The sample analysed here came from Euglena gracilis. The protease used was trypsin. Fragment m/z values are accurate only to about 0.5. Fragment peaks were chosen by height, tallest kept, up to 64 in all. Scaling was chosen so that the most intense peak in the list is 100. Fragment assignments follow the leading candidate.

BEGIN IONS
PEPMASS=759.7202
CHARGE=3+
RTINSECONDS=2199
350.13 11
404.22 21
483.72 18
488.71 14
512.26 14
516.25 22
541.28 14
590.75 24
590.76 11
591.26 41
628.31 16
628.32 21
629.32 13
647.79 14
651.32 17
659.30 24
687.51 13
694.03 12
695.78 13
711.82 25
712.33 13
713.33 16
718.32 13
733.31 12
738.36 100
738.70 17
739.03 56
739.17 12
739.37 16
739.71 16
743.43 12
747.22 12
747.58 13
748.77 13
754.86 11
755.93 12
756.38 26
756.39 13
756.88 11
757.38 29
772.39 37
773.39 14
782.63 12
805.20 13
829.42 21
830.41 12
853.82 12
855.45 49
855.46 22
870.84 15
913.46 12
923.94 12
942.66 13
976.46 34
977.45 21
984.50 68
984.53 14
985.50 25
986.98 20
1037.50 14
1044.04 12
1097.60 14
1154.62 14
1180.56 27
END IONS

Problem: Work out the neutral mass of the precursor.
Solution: 2276.139 Da, i.e. (m/z − 1.00728) × 3.

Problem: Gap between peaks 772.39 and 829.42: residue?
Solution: Here the gap is 57.03, a match for glycine (G) with its residue mass of 57.02.

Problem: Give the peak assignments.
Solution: 404.22 -> y4, 541.28 -> y5, 628.32 -> y6, 756.38 -> y7, 855.45 -> y8, 984.50 -> y9, 1097.60 -> y10, 1154.62 -> y11, 651.32 -> y12^2+, 512.26 -> b5, 659.30 -> b6, 772.39 -> b7, 829.42 -> b8, 976.46 -> b9, 488.71 -> b9^2+, 1180.56 -> b11, 591.26 -> b11^2+, 647.79 -> b12^2+, 711.82 -> b13^2+, 986.98 -> b18^2+, 1037.50 -> b19^2+, 738.36 -> y7-H2O, 773.39 -> b7 isotope, 830.41 -> b8 isotope, 977.45 -> b9 isotope

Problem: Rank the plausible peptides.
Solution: NGRLAM[Oxidation]IGM[Oxidation]FGLEVQSHVTGK (near certain)

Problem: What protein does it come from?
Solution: Chloroplast light-harvesting complex I protein Lhca1 (A4QPI5), residues 849 to 869; it is shared, with other genes numbering 2.